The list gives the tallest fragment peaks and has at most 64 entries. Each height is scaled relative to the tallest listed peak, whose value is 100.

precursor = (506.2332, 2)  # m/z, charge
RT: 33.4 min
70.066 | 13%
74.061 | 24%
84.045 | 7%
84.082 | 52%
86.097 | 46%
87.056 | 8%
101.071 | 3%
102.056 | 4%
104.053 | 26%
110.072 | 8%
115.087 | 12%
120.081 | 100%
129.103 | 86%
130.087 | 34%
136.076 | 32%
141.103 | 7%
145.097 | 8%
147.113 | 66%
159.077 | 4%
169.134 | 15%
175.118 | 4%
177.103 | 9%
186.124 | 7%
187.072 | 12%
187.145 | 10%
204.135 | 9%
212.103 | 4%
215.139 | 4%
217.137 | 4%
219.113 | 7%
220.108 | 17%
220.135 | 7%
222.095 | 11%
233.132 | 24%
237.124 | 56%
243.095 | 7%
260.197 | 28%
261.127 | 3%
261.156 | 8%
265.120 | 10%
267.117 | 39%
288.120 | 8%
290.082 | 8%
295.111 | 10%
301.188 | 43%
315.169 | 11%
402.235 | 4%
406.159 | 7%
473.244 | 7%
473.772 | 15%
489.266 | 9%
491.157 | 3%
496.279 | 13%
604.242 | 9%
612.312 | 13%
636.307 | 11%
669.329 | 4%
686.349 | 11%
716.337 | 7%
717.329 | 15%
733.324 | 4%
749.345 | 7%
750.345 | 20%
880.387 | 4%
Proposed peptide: GGFNM(ox)NDIK
P(correct): 99%
Formula: C42H66N12O15S
Precursor error: +2.7 ppm
Matched intensity: 47%
Bonds covered: 5 of 8
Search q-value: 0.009
Protein: Ryanodine receptor (RyR, Q24498)
Organism: Drosophila melanogaster
Fragment assignments:
  84.082 imm. K-17
  86.097 imm. L/I
  87.056 a2
  104.053 imm. M
  120.081 imm. F
  129.103 y1-18
  130.087 y1-17
  147.113 y1
  260.197 y2
  489.266 y4
  491.157 internal NM(ox)ND
  636.307 y5
  686.349 y6-64
  733.324 y6-17
  750.345 y6
  880.387 y7-17

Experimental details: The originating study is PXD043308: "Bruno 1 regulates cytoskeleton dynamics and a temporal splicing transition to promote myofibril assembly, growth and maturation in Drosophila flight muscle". This sample is of Drosophila melanogaster origin. Conditions of this sample: material: flight muscle. The protease here was trypsin. Precursors were fragmented using HCD; instrument: Q Exactive HF.